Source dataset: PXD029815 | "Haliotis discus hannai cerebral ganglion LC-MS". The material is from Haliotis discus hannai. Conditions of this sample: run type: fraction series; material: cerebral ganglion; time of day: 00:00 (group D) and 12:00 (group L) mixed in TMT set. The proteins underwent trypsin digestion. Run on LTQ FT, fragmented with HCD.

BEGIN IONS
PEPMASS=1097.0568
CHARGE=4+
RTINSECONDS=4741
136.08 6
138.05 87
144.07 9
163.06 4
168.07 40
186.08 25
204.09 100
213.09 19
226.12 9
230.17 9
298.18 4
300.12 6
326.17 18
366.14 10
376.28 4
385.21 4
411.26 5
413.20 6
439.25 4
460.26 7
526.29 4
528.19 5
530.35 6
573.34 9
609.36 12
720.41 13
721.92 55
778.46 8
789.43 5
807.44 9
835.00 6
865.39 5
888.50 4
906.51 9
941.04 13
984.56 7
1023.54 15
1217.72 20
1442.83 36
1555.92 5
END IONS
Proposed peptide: unidentified
Precursor neutral mass: 4384.198 Da